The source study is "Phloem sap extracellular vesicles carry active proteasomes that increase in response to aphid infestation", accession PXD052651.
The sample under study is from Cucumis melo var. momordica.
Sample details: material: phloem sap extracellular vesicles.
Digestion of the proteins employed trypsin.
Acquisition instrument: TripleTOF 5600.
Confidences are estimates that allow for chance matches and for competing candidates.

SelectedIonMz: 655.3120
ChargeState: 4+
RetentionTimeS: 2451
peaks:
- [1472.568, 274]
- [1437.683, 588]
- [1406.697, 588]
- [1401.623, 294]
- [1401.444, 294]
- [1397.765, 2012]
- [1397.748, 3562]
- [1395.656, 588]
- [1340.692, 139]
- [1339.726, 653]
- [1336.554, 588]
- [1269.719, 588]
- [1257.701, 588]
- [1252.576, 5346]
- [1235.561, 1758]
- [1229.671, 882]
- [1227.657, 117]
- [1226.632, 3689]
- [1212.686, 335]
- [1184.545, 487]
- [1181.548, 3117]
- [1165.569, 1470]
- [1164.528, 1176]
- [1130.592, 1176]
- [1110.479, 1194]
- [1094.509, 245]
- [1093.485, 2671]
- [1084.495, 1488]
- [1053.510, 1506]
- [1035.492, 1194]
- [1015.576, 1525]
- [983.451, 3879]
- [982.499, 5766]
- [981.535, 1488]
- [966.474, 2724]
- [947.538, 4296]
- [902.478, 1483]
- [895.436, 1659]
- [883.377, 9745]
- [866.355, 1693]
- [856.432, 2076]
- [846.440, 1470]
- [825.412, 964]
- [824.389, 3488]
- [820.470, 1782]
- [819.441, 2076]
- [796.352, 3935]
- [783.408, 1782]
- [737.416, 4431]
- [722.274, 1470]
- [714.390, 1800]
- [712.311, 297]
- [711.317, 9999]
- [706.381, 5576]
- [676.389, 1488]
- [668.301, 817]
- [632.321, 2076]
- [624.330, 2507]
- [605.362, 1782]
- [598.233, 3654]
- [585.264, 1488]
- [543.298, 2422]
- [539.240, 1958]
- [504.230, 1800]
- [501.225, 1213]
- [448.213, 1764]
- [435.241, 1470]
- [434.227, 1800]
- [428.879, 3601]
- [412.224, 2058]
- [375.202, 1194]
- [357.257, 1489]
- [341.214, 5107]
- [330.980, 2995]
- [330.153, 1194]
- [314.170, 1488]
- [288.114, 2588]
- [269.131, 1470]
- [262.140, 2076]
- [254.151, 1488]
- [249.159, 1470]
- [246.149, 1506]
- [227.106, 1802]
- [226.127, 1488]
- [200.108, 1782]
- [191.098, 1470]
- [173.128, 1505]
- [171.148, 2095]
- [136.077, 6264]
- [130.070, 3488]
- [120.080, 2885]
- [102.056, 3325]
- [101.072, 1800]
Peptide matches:
- VHDDMLLAASEALAAQVSQENYDK, very strong, 99%
Calculated monoisotopic mass: 2617.2330 Da | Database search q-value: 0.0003 | Taxon: Cucumis melo | Stretches of unproven order: V1-M5, E11-L13, A15-V17, N21-Y22, D23-K24
Ions assigned: Q immonium at 101.072; E immonium at 102.056; Y immonium at 136.077; y2 at 262.140; int(EAL) at 314.170; b8^2+ at 448.213; y4 at 539.240; b5 at 598.233; y5 at 668.301; b6 at 711.317; y6 at 796.352; b7 at 824.389; y7-NH3 at 866.355; y7 at 883.377; b8 at 895.436; b9 at 966.474; b10-H2O at 1035.492; b10 at 1053.510; y9-NH3 at 1093.485; b11-H2O at 1164.528; y10 at 1181.548; b12-H2O at 1235.561; y11 at 1252.576; b14 at 1437.683